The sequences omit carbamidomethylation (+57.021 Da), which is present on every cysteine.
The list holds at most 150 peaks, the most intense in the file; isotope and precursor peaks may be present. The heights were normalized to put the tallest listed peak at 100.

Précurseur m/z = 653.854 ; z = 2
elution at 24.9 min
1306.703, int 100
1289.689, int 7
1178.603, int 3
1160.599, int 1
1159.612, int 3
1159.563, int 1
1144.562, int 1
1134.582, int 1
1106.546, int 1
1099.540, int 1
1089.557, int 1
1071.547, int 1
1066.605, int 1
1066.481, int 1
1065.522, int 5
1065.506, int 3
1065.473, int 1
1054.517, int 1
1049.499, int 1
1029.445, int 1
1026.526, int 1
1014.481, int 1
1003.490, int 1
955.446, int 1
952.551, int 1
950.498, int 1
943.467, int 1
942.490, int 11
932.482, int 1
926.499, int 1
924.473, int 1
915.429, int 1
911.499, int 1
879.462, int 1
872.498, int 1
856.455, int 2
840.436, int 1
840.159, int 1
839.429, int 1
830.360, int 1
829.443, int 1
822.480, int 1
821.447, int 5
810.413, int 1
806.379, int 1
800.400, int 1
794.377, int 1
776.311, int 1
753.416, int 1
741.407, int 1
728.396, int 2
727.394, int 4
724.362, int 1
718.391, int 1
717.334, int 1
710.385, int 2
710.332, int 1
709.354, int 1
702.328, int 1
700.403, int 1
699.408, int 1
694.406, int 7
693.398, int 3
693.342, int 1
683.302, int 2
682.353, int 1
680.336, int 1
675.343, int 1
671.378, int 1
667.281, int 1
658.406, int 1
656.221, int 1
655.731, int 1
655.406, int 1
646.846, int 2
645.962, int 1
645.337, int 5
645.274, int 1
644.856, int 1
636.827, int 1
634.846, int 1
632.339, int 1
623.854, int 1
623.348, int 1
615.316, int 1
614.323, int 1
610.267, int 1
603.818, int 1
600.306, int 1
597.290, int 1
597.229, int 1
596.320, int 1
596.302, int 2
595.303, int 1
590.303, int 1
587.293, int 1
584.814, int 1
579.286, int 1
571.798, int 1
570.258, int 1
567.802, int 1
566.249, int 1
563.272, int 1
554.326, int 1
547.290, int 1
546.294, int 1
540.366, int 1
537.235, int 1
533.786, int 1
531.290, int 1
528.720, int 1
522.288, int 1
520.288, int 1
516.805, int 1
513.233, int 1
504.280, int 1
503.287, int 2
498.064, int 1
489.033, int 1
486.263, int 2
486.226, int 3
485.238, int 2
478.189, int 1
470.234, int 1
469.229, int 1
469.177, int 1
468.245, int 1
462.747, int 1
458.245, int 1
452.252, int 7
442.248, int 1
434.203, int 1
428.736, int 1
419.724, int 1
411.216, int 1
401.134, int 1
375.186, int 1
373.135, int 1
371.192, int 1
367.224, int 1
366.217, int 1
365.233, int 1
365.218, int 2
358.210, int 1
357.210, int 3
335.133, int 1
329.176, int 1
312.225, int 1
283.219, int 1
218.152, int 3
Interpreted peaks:
218.152,y2
365.218,y3
452.252,y4
693.398,y6
821.447,y7
950.498,y8
1065.522,y9
1178.603,y10
357.210,b3
486.263,b4
614.323,b5
727.394,b6
942.490,b8
1089.557,b9
1160.599,b10
563.272,y5-NH3
932.482,y8-H2O
468.245,b4-H2O
469.229,b4-NH3
596.302,b5-H2O
597.290,b5-NH3
710.385,b6-NH3
419.724,b7-NH3^2
924.473,b8-H2O
462.747,b8-H2O^2
1071.547,b9-H2O
571.798,b10-H2O^2
699.408,a6
644.856,precursor-H2O^2
645.337,precursor-NH3^2
1306.703,precursor
371.192,int EQL
373.135,int DEQ
434.203,int QSFA
358.210,b3 iso1
728.396,b6 iso1
Assignment: KLDEQLQSFAK, very strong
PTMs: none
Elemental formula: C58H95N15O19
Matched intensity: 60%
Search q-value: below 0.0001
Organism: Brucella abortus
Precursor neutral mass: 1305.693 Da

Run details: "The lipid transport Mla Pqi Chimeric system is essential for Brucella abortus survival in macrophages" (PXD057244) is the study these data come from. Species sampled: Brucella abortus. Sample details: material: cell lysate; extract: Strep-tag affinity pull-down of MpcA (MagStrep XT beads). Protease used: trypsin. Spectra were acquired on timsTOF Pro.